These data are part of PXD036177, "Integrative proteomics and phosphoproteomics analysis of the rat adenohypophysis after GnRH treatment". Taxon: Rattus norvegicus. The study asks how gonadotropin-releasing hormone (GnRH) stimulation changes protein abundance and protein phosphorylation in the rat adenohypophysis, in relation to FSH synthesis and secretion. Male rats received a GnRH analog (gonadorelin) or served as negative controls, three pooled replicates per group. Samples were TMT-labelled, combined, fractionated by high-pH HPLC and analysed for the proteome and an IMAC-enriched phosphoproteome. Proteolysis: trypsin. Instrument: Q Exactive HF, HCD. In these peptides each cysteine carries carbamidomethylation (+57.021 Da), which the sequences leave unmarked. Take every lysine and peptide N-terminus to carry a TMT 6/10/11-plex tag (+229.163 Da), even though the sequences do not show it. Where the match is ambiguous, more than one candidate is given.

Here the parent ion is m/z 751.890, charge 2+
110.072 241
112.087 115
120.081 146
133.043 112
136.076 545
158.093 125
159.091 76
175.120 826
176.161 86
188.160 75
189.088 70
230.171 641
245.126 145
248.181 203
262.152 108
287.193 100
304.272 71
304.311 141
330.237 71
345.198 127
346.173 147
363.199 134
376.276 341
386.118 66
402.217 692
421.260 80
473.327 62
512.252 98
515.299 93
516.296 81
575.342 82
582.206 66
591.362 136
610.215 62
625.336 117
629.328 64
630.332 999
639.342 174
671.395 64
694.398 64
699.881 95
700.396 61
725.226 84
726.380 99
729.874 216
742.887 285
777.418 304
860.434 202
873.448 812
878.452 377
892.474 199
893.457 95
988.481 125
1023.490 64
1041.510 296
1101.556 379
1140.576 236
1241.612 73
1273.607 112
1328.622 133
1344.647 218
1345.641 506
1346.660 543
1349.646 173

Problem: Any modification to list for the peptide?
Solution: No.

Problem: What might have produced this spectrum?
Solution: GDLDFTYVTSR
Conf.: 0.99

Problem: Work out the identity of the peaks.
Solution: imm(R-NH3) = 112.087, imm(F) = 120.081, imm(Y) = 136.076, y1-NH3 = 158.093, y1 = 175.120, internal-TS = 189.088, intact tag = 230.171, y2-NH3 = 245.126, y2 = 262.152, b1 = 287.193, y3-NH3 = 346.173, y3 = 363.199, b2 = 402.217, b3 = 515.299, y5 = 625.336, b4 = 630.332, y6 = 726.380, precursor-H2O++ = 742.887, b6-H2O = 860.434, y7 = 873.448, b6 = 878.452, y8 = 988.481, b7-H2O = 1023.490, b7 = 1041.510, y9 = 1101.556, b8 = 1140.576, b9 = 1241.612

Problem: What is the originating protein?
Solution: Auxilin (Dnajc6, A0A8I6AMT9), residues 117 to 127.

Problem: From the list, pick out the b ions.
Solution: b1, b2, b3, b4, b6, b7, b8 and b9.

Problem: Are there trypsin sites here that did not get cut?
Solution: Missed cleavages: none.